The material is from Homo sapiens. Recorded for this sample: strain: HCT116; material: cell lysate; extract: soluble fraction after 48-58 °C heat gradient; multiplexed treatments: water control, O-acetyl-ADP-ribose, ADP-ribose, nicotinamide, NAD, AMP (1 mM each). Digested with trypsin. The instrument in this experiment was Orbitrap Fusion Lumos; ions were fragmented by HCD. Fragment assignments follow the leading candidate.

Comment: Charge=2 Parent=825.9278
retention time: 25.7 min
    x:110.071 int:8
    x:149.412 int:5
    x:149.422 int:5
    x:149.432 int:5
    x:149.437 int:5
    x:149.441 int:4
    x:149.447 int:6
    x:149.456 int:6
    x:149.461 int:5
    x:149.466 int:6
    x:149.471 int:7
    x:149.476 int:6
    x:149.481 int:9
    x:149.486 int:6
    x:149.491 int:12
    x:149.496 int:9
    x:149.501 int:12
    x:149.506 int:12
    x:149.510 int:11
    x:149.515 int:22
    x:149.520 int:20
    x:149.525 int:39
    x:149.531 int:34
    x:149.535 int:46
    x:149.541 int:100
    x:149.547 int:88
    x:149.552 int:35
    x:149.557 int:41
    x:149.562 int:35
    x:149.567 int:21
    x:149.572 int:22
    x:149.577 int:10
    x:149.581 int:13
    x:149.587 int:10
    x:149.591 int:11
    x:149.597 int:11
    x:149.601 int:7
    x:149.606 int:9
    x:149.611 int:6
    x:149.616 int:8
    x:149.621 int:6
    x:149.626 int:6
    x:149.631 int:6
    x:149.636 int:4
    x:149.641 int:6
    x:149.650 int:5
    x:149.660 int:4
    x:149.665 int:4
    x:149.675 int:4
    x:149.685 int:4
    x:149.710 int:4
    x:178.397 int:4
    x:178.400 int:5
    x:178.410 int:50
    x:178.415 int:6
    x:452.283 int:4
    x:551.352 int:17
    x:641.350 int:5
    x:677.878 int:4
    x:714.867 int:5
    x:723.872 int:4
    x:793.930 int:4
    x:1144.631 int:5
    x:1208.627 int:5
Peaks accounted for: none made
Likeliest peptide: no peptide assigned